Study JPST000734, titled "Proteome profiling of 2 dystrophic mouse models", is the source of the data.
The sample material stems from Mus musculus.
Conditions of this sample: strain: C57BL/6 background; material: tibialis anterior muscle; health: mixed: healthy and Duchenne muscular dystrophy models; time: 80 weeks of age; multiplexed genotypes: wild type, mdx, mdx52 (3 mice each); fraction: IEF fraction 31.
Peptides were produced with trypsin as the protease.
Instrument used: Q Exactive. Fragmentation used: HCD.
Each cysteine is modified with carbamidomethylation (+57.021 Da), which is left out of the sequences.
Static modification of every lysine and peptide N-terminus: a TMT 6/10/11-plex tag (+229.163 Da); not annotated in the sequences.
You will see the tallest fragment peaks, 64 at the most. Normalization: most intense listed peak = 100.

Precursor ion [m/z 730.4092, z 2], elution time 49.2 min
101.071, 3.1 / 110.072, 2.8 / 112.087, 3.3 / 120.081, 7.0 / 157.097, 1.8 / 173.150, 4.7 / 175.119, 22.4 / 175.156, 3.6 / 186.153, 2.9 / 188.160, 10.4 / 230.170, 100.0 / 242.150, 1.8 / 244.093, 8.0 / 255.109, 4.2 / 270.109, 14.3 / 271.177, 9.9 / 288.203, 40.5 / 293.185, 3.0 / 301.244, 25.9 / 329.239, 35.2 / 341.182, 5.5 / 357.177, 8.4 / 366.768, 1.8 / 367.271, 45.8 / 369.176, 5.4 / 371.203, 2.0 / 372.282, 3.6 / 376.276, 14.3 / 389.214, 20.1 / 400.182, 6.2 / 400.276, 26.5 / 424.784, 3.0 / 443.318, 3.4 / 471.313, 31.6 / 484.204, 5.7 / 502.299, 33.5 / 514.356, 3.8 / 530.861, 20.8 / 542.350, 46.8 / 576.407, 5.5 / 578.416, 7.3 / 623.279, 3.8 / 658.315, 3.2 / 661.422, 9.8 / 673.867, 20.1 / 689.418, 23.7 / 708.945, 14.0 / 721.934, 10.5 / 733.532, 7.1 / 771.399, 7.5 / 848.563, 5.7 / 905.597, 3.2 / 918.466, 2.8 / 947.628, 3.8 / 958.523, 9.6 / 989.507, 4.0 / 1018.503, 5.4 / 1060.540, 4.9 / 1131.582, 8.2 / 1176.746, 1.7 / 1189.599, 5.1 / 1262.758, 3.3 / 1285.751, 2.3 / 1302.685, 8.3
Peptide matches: {"VAAAFPGDVDRL": "almost certain"}
Precursor error: +0.3 ppm | Share of listed intensity explained: 61% | Bonds covered: 7 of 11 | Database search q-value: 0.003 | Observed mass: 1458.804 Da | Order taken from the database: P6-D8, V9-D10, R11-L12
Matched peaks: 288.203 (y2), 502.299 (y4), 771.399 (y7), 918.466 (y8), 989.507 (y9), 1060.540 (y10), 1131.582 (y11), 329.239 (b1), 400.276 (b2), 471.313 (b3), 542.350 (b4), 689.418 (b5), 958.523 (b8), 271.177 (y2-NH3), 301.244 (a1), 372.282 (a2), 443.318 (a3), 514.356 (a4), 661.422 (a5), 270.109 (internal-PGD), 369.176 (internal-PGDV), 371.203 (internal-VDR), 484.204 (internal-PGDVD), 112.087 (imm. R-NH3), 120.081 (imm. F), 230.170 (cleaved tag)